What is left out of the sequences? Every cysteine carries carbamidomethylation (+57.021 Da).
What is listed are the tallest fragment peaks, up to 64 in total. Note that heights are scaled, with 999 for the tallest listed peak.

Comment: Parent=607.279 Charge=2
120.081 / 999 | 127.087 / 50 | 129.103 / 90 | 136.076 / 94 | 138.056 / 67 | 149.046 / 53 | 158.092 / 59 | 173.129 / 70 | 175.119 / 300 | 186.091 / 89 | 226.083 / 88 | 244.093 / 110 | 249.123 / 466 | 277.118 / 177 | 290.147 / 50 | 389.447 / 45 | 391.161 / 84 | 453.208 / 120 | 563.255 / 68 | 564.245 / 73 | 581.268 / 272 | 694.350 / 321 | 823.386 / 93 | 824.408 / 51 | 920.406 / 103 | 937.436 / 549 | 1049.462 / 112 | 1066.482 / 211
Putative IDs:
- FENELQYDR 99%
Calculated mass: 1212.5411 Da; Matched intensity: 89%; From protein: Transmembrane protein (OLEA9_A016565, A0A8S0PQ33); Order not fixed by the main ion series: none
Ions assigned:
175.119 y1
290.147 y2
453.208 y3
581.268 y4
694.350 y5
823.386 y6
937.436 y7
1066.482 y8
277.118 b2
391.161 b3
158.092 y1-NH3
563.255 y4-H2O
564.245 y4-NH3
920.406 y7-NH3
1049.462 y8-NH3
249.123 a2
226.083 EN-H2O internal
244.093 EN internal
120.081 imm(F)
136.076 imm(Y)

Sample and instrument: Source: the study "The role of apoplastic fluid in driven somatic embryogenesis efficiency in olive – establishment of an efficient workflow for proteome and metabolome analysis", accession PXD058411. Sampled organism(s): Olea europaea subsp. europaea. Sample conditions: strain: cultivar Galega vulgar, embryogenic line; material: conditioned culture medium (secretome). Proteins were cut into peptides with trypsin. Tandem mass spectra were obtained on Orbitrap Exploris 240.